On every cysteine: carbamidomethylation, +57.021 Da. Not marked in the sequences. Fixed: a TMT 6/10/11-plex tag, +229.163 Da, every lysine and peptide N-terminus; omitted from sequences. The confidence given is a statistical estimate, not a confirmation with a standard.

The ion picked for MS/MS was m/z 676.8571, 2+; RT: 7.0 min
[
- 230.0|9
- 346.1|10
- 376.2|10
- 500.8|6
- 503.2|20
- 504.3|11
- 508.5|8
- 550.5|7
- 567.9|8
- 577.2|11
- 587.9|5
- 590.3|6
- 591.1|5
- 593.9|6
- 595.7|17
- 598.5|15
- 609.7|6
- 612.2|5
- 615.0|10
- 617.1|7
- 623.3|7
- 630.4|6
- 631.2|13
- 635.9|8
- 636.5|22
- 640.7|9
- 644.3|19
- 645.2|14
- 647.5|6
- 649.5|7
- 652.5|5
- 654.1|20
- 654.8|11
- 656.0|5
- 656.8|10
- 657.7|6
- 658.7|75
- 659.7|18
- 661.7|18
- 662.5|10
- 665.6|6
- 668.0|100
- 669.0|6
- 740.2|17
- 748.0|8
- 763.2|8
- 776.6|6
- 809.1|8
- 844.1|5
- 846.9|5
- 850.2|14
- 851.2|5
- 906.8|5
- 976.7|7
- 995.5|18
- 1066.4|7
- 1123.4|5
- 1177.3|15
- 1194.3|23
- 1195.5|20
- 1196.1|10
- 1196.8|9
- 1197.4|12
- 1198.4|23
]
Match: GSESGENSK (0.99)
Modified residues: only the fixed ones
Elemental formula: C49[13C]8H95N13[15N]2O22
Mass error: +0.8 ppm
Intensity explained: 24%
Residues whose order the peaks leave open: S2-E3, G5-E6, N7-S8
Peak annotations:
[
- 230.0|9 <unknown>
- 346.1|10 <a2>
- 376.2|10 <y1>
- 500.8|6 <unknown>
- 503.2|20 <b3>
- 504.3|11 <unknown>
- 508.5|8 <unknown>
- 550.5|7 <unknown>
- 567.9|8 <unknown>
- 577.2|11 <y3>
- 587.9|5 <unknown>
- 590.3|6 <b4>
- 591.1|5 <unknown>
- 593.9|6 <unknown>
- 595.7|17 <unknown>
- 598.5|15 <unknown>
- 609.7|6 <unknown>
- 612.2|5 <unknown>
- 615.0|10 <unknown>
- 617.1|7 <unknown>
- 623.3|7 <unknown>
- 630.4|6 <unknown>
- 631.2|13 <unknown>
- 635.9|8 <unknown>
- 636.5|22 <unknown>
- 640.7|9 <unknown>
- 644.3|19 <unknown>
- 645.2|14 <unknown>
- 647.5|6 <unknown>
- 649.5|7 <unknown>
- 652.5|5 <unknown>
- 654.1|20 <unknown>
- 654.8|11 <unknown>
- 656.0|5 <unknown>
- 656.8|10 <unknown>
- 657.7|6 <unknown>
- 658.7|75 <unknown>
- 659.7|18 <unknown>
- 661.7|18 <unknown>
- 662.5|10 <unknown>
- 665.6|6 <unknown>
- 668.0|100 <precursor-H2O^2>
- 669.0|6 <unknown>
- 740.2|17 <unknown>
- 748.0|8 <unknown>
- 763.2|8 <y5>
- 776.6|6 <unknown>
- 809.1|8 <unknown>
- 844.1|5 <unknown>
- 846.9|5 <unknown>
- 850.2|14 <y6>
- 851.2|5 <y6 M+1>
- 906.8|5 <unknown>
- 976.7|7 <unknown>
- 995.5|18 <unknown>
- 1066.4|7 <y8>
- 1123.4|5 <unknown>
- 1177.3|15 <unknown>
- 1194.3|23 <unknown>
- 1195.5|20 <unknown>
- 1196.1|10 <unknown>
- 1196.8|9 <unknown>
- 1197.4|12 <unknown>
- 1198.4|23 <unknown>
]

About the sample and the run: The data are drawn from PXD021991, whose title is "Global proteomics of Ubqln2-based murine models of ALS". Organisms in this study: Homo sapiens and Mus musculus. The protease here was trypsin. Which fragmentation method? CID. MS2 resolution: low (0.5 m/z tolerance).